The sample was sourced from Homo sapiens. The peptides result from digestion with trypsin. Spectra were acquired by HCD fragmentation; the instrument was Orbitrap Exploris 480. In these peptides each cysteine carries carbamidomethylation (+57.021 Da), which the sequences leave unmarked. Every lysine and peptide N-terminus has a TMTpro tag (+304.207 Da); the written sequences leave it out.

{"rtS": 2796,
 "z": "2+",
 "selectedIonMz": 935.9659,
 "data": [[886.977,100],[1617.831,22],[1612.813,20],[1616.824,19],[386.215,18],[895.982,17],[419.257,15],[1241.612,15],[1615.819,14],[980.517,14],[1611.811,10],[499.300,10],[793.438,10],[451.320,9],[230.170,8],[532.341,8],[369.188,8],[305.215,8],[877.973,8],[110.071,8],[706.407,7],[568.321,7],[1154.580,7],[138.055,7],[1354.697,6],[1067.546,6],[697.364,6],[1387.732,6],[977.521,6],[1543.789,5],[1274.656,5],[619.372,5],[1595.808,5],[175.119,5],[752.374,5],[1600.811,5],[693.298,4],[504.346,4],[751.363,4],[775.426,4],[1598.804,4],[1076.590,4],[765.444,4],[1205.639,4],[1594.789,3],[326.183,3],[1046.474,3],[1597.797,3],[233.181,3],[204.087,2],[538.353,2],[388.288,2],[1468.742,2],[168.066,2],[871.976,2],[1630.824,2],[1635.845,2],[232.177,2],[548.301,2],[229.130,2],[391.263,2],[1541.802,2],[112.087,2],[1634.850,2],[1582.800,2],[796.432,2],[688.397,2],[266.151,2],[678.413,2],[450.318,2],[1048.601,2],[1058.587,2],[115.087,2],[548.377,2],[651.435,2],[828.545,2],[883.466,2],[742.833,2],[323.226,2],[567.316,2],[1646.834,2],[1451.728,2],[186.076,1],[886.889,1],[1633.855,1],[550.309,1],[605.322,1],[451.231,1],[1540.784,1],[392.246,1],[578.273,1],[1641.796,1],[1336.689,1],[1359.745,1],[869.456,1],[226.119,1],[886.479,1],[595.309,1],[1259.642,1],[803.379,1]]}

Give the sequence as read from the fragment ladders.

Converting the precursor at m/z 935.9659 (2+) to neutral mass gives 1869.917 Da.

y fragments, read from the C-terminus, starting with one water and one proton (19.018):
y1 175.119: +156.101 = R
y ion 386.215: +211.096 = a gap that fits N + P (order open)
y ion 499.300: +113.085 = L/I
What remains between the final y ion and the whole peptide (MH+)? 1371.62 = a gap (residues unknown)

The b ladder begins at 1.007 (a proton) and is read from the N-terminus:
b1 419.257: +418.250 = N with the terminal +304.21
b2 532.341: +113.084 = L/I
b3 619.372: +87.031 = S
b4 706.407: +87.035 = S
b5 793.438: +87.031 = S
b7 977.521: +184.083 = a gap that fits P + S (order open)
b8 1076.590: +99.069 = V
b9 1205.639: +129.049 = E

Across the two ladders, b 1205.639 to the complement of y 499.300: 166.99 = S(+79.97)

Together the steps give NLSSS(184.083 Da)VES[Phospho]L(211.096 Da)R, with each open stretch written as its mass. Any L could be I.

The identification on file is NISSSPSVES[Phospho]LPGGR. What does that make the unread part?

PS accounts for the 184.083 gap (calc. 184.085).
PGG accounts for the 211.096 gap (calc. 211.096).
The whole peptide comes to 1869.916 Da, against 1869.917 measured.

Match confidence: 0.99
Identified fragments: immonium R-NH3 112.09 | y1 175.12 | whole tag 305.22 | y4-NH3 369.19 | y4 386.22 | a1 391.26 | b1 419.26 | y5 499.30 | a2 504.35 | b2 532.34 | y6-H3PO4 568.32 | b3 619.37 | a4 678.41 | b4-H2O 688.40 | y7-H3PO4 697.36 | b4 706.41 | a5 765.44 | b5-H2O 775.43 | b5 793.44 | y8-H3PO4 796.43 | y9-H3PO4 883.47 | precursor-H3PO4^2 886.98 | b7 977.52 | y10-H3PO4 980.52 | a8 1048.60 | b8-H2O 1058.59 | y11-H3PO4 1067.55 | b8 1076.59 | y12-H3PO4 1154.58 | b9 1205.64 | y13-H3PO4 1241.61 | b10-H3PO4 1274.66 | y14-H3PO4 1354.70 | b11-H3PO4 1387.73 | b13-H3PO4 1541.80